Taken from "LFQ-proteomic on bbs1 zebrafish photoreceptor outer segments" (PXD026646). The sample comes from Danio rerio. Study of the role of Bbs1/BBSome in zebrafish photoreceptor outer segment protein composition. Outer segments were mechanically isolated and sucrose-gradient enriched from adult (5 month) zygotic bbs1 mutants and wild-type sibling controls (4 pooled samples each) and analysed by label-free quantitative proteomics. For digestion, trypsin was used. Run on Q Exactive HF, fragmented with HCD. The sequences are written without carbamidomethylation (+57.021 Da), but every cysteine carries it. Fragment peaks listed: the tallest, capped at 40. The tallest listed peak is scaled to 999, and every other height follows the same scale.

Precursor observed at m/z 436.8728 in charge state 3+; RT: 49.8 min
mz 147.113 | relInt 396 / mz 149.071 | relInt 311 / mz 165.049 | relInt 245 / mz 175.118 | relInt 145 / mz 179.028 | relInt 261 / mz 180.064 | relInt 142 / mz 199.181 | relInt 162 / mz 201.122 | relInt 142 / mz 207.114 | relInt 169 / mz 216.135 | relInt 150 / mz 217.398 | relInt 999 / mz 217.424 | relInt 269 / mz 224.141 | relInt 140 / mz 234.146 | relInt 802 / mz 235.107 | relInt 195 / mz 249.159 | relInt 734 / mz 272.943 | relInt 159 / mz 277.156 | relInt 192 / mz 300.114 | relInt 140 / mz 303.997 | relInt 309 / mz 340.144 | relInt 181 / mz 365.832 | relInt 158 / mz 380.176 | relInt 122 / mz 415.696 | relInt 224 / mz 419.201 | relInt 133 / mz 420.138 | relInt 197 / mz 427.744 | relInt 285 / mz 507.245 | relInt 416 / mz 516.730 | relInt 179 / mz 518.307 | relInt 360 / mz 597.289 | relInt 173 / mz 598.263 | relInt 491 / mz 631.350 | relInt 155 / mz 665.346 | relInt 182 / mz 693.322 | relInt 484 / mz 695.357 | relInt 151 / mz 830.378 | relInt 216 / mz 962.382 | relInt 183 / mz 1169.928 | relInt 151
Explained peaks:
ion	m/z
y1 +K	147.11
y2 +S	234.15
y5 +GTD	507.25
y6 +W	693.32
y7 +H	830.38
y7²⁺	415.70
y9²⁺ +AM	516.73
y10²⁺ +Y	598.26
b2 +IY	277.16
y2-H2O	216.14
a2	249.16
int YA-CO	207.11
int YA	235.11
int AMH	340.14
Likeliest peptide: IYAMHWGTDSK
Match probability: 99%
Modified residues: none; Formula: C59H85N15O17S; Mass error: -0.2 ppm; Bonds covered: 7 of 10; Organism: Danio rerio; Order not fixed by the main ion series: A3-M4, G7-D9